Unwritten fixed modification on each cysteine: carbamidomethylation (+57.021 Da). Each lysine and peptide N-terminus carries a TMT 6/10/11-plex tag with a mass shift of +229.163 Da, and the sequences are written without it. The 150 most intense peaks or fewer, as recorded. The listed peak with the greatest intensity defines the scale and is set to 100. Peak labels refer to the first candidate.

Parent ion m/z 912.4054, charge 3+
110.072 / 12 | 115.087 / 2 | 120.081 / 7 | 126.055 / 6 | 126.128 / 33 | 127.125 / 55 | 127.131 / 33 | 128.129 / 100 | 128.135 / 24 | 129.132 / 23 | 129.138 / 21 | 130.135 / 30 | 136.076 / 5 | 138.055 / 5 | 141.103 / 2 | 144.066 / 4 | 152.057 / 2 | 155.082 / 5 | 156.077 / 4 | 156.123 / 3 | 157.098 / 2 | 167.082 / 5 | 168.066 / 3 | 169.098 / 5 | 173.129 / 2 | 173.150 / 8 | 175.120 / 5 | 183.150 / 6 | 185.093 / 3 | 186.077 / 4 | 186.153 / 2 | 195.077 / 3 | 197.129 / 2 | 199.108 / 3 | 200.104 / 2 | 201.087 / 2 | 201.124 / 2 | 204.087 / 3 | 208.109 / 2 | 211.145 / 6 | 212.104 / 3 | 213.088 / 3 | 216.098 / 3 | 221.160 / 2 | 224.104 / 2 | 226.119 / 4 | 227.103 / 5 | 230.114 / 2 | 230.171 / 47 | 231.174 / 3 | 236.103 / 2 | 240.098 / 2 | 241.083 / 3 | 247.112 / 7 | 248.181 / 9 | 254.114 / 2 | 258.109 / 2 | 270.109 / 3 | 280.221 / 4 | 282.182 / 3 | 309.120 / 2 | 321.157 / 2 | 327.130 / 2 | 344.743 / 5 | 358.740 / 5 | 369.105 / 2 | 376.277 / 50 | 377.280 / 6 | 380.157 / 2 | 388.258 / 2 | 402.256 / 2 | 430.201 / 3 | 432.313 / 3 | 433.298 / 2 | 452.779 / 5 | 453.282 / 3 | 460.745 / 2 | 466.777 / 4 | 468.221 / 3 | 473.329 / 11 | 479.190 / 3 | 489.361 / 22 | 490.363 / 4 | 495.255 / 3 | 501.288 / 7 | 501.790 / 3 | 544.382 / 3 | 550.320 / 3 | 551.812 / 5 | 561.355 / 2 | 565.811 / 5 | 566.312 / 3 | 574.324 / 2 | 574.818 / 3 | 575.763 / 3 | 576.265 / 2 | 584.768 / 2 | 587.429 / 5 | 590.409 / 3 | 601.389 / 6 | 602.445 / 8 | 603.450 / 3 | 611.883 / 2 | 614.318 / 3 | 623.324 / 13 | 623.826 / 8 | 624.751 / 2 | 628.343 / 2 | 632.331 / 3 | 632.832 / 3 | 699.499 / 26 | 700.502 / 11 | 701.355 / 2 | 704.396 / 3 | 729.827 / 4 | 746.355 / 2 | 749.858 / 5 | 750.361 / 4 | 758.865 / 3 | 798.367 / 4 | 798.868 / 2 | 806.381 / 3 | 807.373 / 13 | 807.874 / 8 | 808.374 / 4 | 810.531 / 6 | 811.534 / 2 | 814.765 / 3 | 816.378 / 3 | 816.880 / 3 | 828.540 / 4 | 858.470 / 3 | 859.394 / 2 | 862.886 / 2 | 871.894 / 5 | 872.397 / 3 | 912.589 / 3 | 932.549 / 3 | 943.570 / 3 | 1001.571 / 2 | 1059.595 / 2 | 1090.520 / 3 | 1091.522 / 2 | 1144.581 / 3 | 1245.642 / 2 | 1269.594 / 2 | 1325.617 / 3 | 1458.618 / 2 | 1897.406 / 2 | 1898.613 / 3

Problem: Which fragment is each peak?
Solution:
376.28 → y1 +K
489.36 → y2 +I
602.45 → y3 +L
699.50 → y4 +P
828.54 → y5 +E
943.57 → y6 +D
587.43 → b1 +K
358.74 → b2^2 +E
402.26 → b3^2 +S
932.55 → b4 +E
466.78 → b4^2
810.53 → y5-18
1001.57 → b5-98
501.29 → b5-98^2
565.81 → b6-98^2
1245.64 → b7-98
1325.62 → b7-18
623.32 → b7-98^2
230.17 → cleaved tag
126.13 → reporter ion
127.13 → reporter ion
127.13 → reporter ion
128.13 → reporter ion
128.14 → reporter ion
129.13 → reporter ion
129.14 → reporter ion
130.14 → reporter ion
231.17 → cleaved tag M+1
377.28 → y1 M+1
490.36 → y2 M+1
501.79 → b5-98^2 M+1
566.31 → b6-98^2 M+1
603.45 → y3 M+1
623.83 → b7-98^2 M+1
700.50 → y4 M+1
811.53 → y5-18 M+1

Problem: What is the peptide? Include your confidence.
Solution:
1. KESES(+79.97)EDS(+79.97)S(+79.97)DDEPLIK (99%)

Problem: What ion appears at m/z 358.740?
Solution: The ion observed at m/z 358.740 is b2^2. It represents the first 2 residues (KE), charge 2+.

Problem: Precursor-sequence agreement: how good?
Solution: Theory gives m/z 912.4034; the error is then +2.1 ppm.

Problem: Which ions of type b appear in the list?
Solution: b1, b2, b3 and b4.